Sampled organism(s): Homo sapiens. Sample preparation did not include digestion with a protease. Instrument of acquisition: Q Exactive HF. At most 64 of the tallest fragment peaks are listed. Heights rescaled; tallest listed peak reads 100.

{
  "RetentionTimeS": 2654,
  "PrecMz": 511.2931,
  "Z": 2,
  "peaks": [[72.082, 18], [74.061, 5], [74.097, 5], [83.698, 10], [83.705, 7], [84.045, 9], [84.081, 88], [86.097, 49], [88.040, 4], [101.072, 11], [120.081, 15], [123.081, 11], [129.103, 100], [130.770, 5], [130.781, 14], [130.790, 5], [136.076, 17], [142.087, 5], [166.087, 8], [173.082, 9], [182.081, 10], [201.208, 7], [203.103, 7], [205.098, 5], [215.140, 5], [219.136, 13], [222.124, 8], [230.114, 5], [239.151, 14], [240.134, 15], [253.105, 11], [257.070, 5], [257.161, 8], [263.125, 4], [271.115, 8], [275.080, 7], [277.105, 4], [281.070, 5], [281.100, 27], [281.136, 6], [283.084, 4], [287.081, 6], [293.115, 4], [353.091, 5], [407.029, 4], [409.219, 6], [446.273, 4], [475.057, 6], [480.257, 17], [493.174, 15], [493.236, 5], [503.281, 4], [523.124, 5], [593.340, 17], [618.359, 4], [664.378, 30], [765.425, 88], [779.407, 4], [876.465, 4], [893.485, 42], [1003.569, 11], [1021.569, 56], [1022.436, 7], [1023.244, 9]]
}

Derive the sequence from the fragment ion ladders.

Neutral mass 1020.572 Da (precursor m/z 511.2931, 2+).

Beginning at water plus a proton (19.018), read the y ions from the C-terminus:
y1 166.087: +147.069 = F
y3 409.219: +243.132 = a gap, perhaps D + K, or R + S
y4 480.257: +71.038 = A
y5 593.340: +113.083 = L/I
y6 664.378: +71.038 = A
y7 765.425: +101.047 = T
y8 893.485: +128.060 = Q
From the final y ion to the whole peptide (MH+): 128.09 = K

These steps get as far as KQTALA{243.132}F, leaving the gaps open. L is written for L/I.

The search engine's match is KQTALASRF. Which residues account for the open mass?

Gap 243.132 -> SR (243.133)
Peptide mass: 1020.572 Da (calculated).

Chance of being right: 0.99
Identified fragments: immonium T 74.061; immonium Q-NH3 84.045; immonium K-NH3 84.081; immonium L/I 86.097; immonium Q 101.072; immonium F 120.081; y1 166.087; b2-H2O 239.151; b2-NH3 240.134; b2 257.161; y3 409.219; y4 480.257; y5 593.340; y6 664.378; y7 765.425; y8-NH3 876.465; y8 893.485